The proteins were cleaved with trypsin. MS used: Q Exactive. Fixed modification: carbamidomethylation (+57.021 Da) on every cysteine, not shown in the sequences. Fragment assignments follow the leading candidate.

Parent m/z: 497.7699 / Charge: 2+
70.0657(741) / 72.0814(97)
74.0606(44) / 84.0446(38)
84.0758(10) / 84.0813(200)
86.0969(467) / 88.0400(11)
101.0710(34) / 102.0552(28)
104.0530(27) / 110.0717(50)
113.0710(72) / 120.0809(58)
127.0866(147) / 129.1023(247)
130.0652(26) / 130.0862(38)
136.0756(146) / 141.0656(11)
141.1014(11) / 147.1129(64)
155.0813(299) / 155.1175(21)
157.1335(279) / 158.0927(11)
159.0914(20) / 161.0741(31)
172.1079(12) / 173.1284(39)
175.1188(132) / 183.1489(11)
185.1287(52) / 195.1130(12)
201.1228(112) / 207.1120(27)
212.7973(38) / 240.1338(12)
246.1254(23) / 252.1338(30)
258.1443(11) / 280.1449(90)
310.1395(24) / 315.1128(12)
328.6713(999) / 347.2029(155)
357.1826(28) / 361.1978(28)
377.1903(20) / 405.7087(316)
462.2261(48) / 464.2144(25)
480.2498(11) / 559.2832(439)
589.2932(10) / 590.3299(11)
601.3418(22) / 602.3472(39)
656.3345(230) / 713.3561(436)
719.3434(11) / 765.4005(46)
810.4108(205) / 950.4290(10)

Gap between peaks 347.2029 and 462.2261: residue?
The step is 115.0232; aspartate (D) has residue mass 115.0269 and matches it.

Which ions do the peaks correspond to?
y1	175.1188
y3	347.2029
y4	462.2261
y5	559.2832
y5++	280.1449
y6	656.3345
y6++	328.6713
y7	713.3561
y7++	357.1826
y8	810.4108
y8++	405.7087
b2	185.1287
y1-NH3	158.0927
a2	157.1335
internal PG-CO	127.0866
internal PG	155.0813
internal PP	195.1130
internal PGP	252.1338
internal PPD	310.1395
internal PGPPD	464.2144
immonium P	70.0657
immonium T	74.0606
immonium L/I	86.0969
immonium D	88.0400

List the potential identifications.
ALPGPPDATR
Match confidence: 99%
Next best: n/a

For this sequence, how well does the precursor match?
The computed m/z is 497.7694; the error is therefore +0.9 ppm.

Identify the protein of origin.
Uncharacterized protein (DPMN_084430, A0A9D3YAR3), residues 120 to 129.